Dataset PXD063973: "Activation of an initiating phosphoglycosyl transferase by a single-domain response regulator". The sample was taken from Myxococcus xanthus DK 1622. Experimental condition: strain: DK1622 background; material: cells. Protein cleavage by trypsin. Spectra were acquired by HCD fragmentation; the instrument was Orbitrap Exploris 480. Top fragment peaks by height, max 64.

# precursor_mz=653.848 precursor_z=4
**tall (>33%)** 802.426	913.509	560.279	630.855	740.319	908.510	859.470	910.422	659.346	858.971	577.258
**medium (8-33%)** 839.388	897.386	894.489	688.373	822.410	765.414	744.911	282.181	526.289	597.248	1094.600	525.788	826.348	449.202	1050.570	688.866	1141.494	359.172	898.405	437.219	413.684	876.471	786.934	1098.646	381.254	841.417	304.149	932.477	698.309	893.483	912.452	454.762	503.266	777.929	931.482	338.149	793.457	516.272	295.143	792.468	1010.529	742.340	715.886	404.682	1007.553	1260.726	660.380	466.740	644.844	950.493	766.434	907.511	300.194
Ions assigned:
ion	m/z
y6	765.414
y7	893.483
b6	660.380
b9	932.477
b9++	466.740
b16++	786.934
b16-H2O++	777.929
Suggested sequence: KM(ox)SALLGNTKPGASLSFQLYQDVK
Estimated confidence: toss-up
Measured neutral mass: 2611.363 Da
Further peaks fit a co-eluting peptide: AHEVC(cam)TQALDLDPIHPEANTLIR, charge 4, m/z 654.08; its peaks: b3 338.149, b4 437.219, b5 597.248, b8 897.386, y8 913.509, y9 1050.570